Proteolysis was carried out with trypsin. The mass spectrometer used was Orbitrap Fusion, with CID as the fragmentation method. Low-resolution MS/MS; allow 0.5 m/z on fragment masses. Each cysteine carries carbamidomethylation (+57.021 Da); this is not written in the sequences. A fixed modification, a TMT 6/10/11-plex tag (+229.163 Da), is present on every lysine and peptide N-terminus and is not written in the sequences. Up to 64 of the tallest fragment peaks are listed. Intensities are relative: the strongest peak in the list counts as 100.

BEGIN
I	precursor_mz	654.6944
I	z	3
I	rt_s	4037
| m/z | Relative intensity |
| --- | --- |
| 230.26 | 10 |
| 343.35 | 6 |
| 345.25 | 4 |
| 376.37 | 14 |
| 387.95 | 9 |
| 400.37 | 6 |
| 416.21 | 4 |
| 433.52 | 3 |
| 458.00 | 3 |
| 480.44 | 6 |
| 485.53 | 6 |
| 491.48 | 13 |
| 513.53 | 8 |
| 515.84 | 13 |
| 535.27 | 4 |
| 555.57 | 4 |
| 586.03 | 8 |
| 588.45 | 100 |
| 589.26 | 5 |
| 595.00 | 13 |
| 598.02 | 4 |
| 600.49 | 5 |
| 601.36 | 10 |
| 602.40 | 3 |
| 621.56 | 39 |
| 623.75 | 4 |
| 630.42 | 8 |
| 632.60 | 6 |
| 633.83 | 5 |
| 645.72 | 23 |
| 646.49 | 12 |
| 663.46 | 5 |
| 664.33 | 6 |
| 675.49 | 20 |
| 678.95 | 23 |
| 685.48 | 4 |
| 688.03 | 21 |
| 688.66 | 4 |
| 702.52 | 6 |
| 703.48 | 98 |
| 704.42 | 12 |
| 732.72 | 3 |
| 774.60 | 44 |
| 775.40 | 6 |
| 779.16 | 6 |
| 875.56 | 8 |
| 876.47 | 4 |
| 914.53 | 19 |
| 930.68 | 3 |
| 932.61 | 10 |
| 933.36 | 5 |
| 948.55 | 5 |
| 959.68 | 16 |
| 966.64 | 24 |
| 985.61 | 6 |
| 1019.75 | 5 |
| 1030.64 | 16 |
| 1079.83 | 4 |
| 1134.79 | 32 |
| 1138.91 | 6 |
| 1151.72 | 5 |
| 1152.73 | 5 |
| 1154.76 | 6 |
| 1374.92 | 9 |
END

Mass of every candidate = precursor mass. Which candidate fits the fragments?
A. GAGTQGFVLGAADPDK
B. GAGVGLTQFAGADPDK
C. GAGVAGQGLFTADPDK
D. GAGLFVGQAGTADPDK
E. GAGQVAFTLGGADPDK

D. Ion matches (b and y): 8 for A, 9 for B, 8 for C, 13 for D and 8 for E.

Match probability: 0.99
Labelled peaks:
- 376.37: y1
- 387.95: y5(2+) or b6(2+)
- 480.44: b8(2+)
- 491.48: y2
- 515.84: b9(2+)
- 588.45: y3
- 589.26: y3 13C
- 595.00: y10(2+) or b11(2+)
- 621.56: b12-H2O(2+)
- 630.42: b12(2+)
- 675.49: b5
- 678.95: b13-H2O(2+)
- 685.48: y4-H2O
- 688.03: b13(2+)
- 703.48: y4
- 704.42: y4 13C
- 875.56: y6
- 876.47: y6 13C
- 914.53: y7-H2O
- 932.61: y7
- 959.68: b8
- 985.61: y8-H2O
- 1030.64: b9
- 1374.92: b13